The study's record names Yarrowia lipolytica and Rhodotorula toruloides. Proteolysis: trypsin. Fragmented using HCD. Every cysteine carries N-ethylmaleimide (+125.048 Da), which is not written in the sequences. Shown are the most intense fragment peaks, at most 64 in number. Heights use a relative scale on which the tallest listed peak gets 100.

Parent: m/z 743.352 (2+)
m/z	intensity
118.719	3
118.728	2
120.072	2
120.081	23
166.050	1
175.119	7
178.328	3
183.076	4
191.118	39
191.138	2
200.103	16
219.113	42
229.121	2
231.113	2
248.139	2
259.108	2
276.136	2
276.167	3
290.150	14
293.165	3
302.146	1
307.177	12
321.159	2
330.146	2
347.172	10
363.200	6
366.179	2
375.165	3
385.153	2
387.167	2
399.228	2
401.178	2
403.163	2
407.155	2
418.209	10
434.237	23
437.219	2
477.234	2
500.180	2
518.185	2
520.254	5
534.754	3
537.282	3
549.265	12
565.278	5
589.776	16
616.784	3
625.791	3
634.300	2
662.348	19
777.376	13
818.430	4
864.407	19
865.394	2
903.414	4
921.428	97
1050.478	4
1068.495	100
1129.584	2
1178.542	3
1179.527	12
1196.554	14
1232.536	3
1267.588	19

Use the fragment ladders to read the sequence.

Given a precursor m/z of 743.352 and a charge of 2+, the neutral mass equals 1484.689 Da.

Start at 19.018 (water plus a proton) and follow the y series from the C-terminus:
y1 175.119: +156.101 = R
y2 276.167: +101.048 = T
y3 363.200: +87.033 = S
y4 434.237: +71.037 = A
y5 549.265: +115.028 = D
y6 662.348: +113.083 = L/I
y7 777.376: +115.028 = D
y8 864.407: +87.031 = S
y9 921.428: +57.021 = G
y10 1068.495: +147.067 = F
y11 1196.554: +128.059 = Q
y12 1267.588: +71.034 = A
Subtracting the last y ion from MH+: 218.11 = possibly A + F (order not shown)

b series (read from the N-terminus; start 1.007, a proton):
b2 219.113: +218.106 = possibly A + F (order not shown)
b3 290.150: +71.037 = A
b4 418.209: +128.059 = Q
b5 565.278: +147.069 = F

Reading, N- to C-terminus: [218.106 Da]AQFGSDLDASTR (unresolved stretches are given as masses). Mass does not tell L from I, so L stands for either.

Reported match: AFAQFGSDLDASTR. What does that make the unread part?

218.106 Da is AF, whose residues add up to 218.106.
Peptide mass: 1484.690 Da (calculated).

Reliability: 99%
Assignments: 120.081 -> Imm-F, 175.119 -> y1, 191.118 -> a2, 200.103 -> AQ internal, 219.113 -> b2, 229.121 -> DL internal, 248.139 -> QF-CO internal, 276.136 -> QF internal, 276.167 -> y2, 290.150 -> b3, 347.172 -> FAQ internal, 363.200 -> y3, 401.178 -> b4-NH3, 407.155 -> FGSD internal, 418.209 -> b4, 434.237 -> y4, 534.754 -> y10²⁺, 537.282 -> a5, 549.265 -> y5, 565.278 -> b5, 589.776 -> y11-H2O²⁺, 625.791 -> y12-NH3²⁺, 634.300 -> y12²⁺, 662.348 -> y6, 777.376 -> y7, 864.407 -> y8, 903.414 -> y9-H2O, 921.428 -> y9, 1050.478 -> y10-H2O, 1068.495 -> y10, 1178.542 -> y11-H2O, 1179.527 -> y11-NH3, 1196.554 -> y11, 1267.588 -> y12